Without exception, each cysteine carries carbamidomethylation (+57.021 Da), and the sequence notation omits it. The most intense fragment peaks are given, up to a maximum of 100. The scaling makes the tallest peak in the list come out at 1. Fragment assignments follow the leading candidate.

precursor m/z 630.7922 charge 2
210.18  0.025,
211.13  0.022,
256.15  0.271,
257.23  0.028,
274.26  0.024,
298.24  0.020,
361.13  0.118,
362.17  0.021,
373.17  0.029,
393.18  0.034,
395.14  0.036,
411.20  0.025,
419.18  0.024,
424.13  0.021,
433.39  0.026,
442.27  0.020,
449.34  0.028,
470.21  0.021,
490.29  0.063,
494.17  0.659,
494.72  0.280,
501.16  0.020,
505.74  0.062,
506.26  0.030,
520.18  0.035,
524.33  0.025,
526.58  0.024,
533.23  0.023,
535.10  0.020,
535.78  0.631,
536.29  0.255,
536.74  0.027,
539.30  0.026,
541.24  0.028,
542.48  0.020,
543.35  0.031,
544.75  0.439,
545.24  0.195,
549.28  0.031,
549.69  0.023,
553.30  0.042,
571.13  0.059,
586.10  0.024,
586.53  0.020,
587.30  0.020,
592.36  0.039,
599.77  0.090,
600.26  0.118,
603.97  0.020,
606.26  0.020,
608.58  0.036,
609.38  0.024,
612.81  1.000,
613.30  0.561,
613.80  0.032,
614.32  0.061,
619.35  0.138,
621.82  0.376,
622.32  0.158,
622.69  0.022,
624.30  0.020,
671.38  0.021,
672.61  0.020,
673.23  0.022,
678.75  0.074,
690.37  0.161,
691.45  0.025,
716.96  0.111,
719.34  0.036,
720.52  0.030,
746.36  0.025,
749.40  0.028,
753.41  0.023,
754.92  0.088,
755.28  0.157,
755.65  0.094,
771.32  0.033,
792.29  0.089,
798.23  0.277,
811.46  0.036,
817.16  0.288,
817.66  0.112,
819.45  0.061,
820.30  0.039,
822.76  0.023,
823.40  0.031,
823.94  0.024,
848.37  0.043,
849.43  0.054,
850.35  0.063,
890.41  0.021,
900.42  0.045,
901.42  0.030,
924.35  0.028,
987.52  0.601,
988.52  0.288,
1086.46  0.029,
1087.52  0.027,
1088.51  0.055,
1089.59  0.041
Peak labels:
256.15,b3-H2O
274.26,b3
361.13,y2
362.17,y2 13C
442.27,b5
490.29,y3
494.17,y8 2+
535.78,y9-H2O 2+
544.75,y9 2+
553.30,b6-H2O
619.35,y4
621.82,parent-H2O 2+
624.30,b7-H2O
690.37,y5
691.45,y5 13C
753.41,b8-H2O
771.32,b8
819.45,y6
820.30,y6 13C
890.41,y7
900.42,b9
901.42,b9 13C
987.52,y8
988.52,y8 13C
1086.46,b10
1088.51,y9
1089.59,y9 13C
Shortlist:
1. ATTPAEAEEWR, 99%
Calculated mass: 1259.5782 Da | Mass error: -6.6 ppm | Share of listed intensity explained: 43%

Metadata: Sample source (organism): Prymnesium parvum. Sample details: strain: 12B1; material: lyophilized cell pellet; extract: tryptic peptides (urea/SDS lysate). Protein cleavage by trypsin. Acquired on Orbitrap Fusion with CID. Fragment tolerance: 0.5 m/z.